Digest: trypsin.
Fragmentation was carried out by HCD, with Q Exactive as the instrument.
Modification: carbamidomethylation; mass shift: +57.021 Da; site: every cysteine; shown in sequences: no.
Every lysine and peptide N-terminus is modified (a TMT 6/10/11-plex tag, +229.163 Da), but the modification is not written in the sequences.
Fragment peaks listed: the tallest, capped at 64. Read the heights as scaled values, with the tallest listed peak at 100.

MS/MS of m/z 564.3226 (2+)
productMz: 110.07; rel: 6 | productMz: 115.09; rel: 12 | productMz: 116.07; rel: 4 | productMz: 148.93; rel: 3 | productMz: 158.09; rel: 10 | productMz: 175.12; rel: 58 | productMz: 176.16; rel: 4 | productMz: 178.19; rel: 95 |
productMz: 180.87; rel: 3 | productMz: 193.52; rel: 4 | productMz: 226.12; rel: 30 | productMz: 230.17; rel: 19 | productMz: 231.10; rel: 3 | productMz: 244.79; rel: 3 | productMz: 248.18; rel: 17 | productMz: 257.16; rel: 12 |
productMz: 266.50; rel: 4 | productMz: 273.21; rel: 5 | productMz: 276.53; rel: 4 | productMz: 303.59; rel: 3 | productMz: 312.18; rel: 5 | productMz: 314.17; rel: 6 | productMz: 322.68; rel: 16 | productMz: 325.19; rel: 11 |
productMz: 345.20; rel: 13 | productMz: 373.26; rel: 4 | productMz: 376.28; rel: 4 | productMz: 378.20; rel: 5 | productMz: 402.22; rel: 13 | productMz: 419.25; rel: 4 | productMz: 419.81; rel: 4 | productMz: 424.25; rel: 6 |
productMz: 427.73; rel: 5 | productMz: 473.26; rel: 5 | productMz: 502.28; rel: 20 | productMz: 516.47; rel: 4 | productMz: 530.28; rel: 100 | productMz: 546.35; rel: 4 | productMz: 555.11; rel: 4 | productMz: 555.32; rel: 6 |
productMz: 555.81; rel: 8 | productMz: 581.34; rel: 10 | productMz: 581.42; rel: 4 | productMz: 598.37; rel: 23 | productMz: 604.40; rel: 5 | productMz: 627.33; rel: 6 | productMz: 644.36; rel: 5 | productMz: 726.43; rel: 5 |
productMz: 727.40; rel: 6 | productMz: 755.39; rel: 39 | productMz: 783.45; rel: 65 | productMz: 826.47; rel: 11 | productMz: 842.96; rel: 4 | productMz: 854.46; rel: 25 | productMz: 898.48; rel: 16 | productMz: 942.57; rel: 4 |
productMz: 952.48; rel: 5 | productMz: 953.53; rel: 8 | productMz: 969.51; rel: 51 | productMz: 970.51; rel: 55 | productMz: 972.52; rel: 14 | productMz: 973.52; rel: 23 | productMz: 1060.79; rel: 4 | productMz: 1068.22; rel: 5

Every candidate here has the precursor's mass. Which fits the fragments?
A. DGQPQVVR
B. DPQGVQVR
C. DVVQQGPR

Result: A, DGQPQVVR. Totals of matched b and y ions: 12 for A, 6 for B and 4 for C.

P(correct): 99%
Labelled peaks: 175.12: y1 +R, 373.26: y3 +VV, 598.37: y5 +PQ, 726.43: y6 +Q, 783.45: y7 +G, 345.20: b1 +D, 402.22: b2 +G, 530.28: b3 +Q, 627.33: b4 +P, 755.39: b5 +Q, 854.46: b6 +V, 953.53: b7 +V, 158.09: y1-NH3, 257.16: y2-NH3, 581.34: y5-NH3, 502.28: a3, 727.40: a5, 826.47: a6, 555.32: precursor-H2O 2+, 555.81: precursor-NH3 2+, 226.12: int QP, 325.19: int PQV, 424.25: int PQVV, 230.17: intact tag